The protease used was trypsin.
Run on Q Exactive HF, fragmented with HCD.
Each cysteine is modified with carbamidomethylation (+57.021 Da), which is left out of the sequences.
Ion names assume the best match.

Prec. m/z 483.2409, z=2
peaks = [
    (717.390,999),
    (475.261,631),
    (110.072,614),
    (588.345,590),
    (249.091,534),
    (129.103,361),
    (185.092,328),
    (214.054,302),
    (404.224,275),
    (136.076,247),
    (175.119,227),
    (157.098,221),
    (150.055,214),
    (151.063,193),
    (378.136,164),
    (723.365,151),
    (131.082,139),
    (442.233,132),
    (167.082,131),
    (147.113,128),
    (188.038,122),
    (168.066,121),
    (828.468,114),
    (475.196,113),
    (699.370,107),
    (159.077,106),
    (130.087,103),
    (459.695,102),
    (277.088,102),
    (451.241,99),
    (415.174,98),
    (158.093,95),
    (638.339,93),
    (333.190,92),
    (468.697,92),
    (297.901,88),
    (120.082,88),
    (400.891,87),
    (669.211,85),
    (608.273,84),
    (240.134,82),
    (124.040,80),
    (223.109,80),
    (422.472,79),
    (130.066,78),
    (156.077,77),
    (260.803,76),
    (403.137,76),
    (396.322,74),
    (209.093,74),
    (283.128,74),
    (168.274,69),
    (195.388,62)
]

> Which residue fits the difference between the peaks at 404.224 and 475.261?
Observed difference: 71.037. Matching residue: alanine (A). Residue mass: 71.037.

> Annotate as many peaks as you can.
- y1 +R, 175.119
- y3 +TG, 333.190
- y4 +A, 404.224
- y5 +A, 475.261
- y6 +L, 588.345
- y7 +E, 717.390
- b2 +TM(ox), 249.091
- b3 +E, 378.136
- y1-NH3, 158.093
- y7-H2O, 699.370
- b2-CH4SO, 185.092
- prec-CH4SO++, 451.241

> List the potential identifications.
TM(ox)ELAATGR (prob. 0.99)

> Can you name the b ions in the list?
b2 and b3.

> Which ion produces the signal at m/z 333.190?
The m/z 333.190 peak is y3, meaning the last 3 residues (TGR), charge 1+.

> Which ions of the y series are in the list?
y1, y3, y4, y5, y6 and y7.

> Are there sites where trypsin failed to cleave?
The peptide contains none.